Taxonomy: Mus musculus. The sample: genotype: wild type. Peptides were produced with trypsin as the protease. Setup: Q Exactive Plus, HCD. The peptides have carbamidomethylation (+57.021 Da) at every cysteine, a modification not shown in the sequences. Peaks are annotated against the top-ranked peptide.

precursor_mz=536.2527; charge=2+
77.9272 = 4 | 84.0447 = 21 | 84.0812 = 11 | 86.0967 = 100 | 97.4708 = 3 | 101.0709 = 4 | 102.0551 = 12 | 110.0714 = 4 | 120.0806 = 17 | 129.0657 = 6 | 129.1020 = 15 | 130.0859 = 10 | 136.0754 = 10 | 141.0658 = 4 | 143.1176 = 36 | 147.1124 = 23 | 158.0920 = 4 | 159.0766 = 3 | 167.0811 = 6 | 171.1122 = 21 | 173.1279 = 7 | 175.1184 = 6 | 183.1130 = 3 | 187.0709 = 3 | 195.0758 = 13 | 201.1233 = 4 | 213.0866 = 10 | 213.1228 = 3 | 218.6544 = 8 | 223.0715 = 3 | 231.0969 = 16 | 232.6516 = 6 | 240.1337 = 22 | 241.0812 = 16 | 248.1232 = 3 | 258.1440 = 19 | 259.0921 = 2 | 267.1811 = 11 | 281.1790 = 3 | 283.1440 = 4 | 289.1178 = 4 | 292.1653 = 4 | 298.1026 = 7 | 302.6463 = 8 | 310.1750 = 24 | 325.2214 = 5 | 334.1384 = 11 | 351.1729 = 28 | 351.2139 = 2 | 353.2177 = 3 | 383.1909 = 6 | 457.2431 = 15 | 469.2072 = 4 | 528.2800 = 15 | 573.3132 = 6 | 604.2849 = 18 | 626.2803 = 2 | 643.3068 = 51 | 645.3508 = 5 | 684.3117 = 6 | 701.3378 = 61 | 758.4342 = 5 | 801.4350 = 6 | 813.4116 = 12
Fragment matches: 147.1124 = y1 +K, 310.1750 = y2 +Y, 457.2431 = y3 +F, 528.2800 = y4 +A, 643.3068 = y5 +N[+0.9840], 813.4116 = y7 +GL, 259.0921 = b2 +EE, 129.1020 = y1-H2O, 130.0859 = y1-NH3, 292.1653 = y2-H2O, 626.2803 = y5-NH3, 241.0812 = b2-H2O, 298.1026 = b3-H2O, 102.0551 = a1, 231.0969 = a2, 143.1176 = internal GL-CO, 159.0766 = internal EG-CO, 171.1122 = internal GL, 187.0709 = internal EG, 334.1384 = internal N[+0.9840]AF, 84.0447 = imm E-H2O, 84.0812 = imm K-NH3, 86.0967 = imm L/I, 120.0806 = imm F, 136.0754 = imm Y
Peptide: EEGLN[+0.9840]AFYK
Estimated confidence: confident
Mods: deamidation on N5; Elemental formula: C49H70N10O17; Monoisotopic mass: 1070.4920 Da; Precursor error: -1.1 ppm; Backbone bonds with an ion: 6 of 8; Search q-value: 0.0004; From protein: Solute carrier family 25 member 3 (Slc25a3, Q8VEM8); Residues: 205-213; Organism: Mus musculus; Observed mass: 1070.491 Da; Order not fixed by the main ion series: G3-L4